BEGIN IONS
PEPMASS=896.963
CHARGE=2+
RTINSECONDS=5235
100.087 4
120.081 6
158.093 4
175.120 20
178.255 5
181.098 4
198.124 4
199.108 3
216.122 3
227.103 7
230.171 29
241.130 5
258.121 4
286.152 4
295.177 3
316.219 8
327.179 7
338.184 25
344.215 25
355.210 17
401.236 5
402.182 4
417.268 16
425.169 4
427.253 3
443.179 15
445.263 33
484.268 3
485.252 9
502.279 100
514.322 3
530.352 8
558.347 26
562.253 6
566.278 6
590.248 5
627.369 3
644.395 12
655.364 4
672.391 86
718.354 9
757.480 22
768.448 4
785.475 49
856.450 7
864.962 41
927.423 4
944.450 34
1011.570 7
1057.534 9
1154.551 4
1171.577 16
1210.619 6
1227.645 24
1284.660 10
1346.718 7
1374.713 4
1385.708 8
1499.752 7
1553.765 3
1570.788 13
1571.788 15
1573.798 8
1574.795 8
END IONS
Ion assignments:
175.120: y1
566.278: y4
344.215: b1
445.263: b2
558.347: b3
672.391: b4
785.475: b5
1011.570: b7
1227.645: b9
1374.713: b10
158.093: y1-NH3
355.210: y3-CH4SO
402.182: y3-NH3
502.279: y4-CH4SO
718.354: y6-CH4SO
944.450: y8-CH4SO
1057.534: y9-CH4SO
1171.577: y10-CH4SO
1284.660: y11-CH4SO
1385.708: y12-CH4SO
427.253: b2-H2O
655.364: b4-NH3
768.448: b5-NH3
1210.619: b9-NH3
316.219: a1
417.268: a2
530.352: a3
644.395: a4
757.480: a5
1346.718: a10
864.962: parent-CH4SO²⁺
443.179: int PETD
590.248: int PETDF
120.081: imm(F)
230.171: intact tag
Hits:
1) [TMT6plex]-NTLNLPETDFPM[Oxidation]R [0.99]
Modifications: a TMT 6/10/11-plex tag on the N-terminus and oxidation on M12
Formula: C75[13C]4H126N19[15N]O25S
Theoretical neutral mass: 1791.9028 Da
Bond coverage: 9 of 12
Protein match: Isoleucine--tRNA ligase (ileS, B8FT35)
Residues: 5-17
Protein's organism: Desulfitobacterium hafniense
Observed mass: 1791.911 Da

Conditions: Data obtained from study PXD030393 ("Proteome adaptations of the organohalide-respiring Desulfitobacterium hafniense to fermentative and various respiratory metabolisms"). Source organism: Desulfitobacterium hafniense DCB-2. Conditions of this sample: strain: DCB-2; material: cells; extract: OFF-Gel peptide fraction; fraction: 02. Peptides were produced with trypsin as the protease. Instrument used: Orbitrap Fusion Lumos. Fragmentation used: HCD.